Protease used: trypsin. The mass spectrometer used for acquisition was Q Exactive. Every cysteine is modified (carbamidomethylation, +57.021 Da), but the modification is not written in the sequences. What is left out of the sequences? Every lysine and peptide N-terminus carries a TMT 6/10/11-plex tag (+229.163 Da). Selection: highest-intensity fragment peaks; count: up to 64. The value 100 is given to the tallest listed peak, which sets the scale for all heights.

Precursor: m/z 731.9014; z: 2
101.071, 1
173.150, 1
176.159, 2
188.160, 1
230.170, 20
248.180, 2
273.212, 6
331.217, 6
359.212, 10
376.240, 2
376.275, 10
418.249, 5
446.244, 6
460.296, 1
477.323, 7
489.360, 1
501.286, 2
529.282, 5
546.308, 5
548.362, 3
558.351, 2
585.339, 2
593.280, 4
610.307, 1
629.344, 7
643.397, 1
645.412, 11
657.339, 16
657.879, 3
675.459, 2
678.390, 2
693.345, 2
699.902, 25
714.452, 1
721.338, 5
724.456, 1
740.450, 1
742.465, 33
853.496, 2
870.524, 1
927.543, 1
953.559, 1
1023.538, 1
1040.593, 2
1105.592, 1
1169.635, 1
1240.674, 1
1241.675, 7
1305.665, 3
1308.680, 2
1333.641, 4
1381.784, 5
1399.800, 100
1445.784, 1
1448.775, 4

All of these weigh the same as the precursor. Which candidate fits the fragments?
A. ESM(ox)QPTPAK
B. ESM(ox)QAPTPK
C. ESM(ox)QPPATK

(C)
The number of matched b and y ions is 8 for A, 7 for B and 10 for C.

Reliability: almost certain
Peak labels: 376.275: y1+, 477.323: y2+, 548.362: y3+, 645.412: y4+, 742.465: y5+, 870.524: y6+, 359.212: b1+, 446.244: b2+, 593.280: b3+, 721.338: b4+, 460.296: y2-NH3+, 724.456: y5-H2O+, 853.496: y6-NH3+, 953.559: y7-CH4SO+, 1040.593: y8-CH4SO+, 529.282: b3-CH4SO+, 657.339: b4-CH4SO+, 331.217: a1+, 418.249: a2+, 693.345: a4+, 699.902: precursor-CH4SO++, 101.071: immonium Q, 230.170: whole tag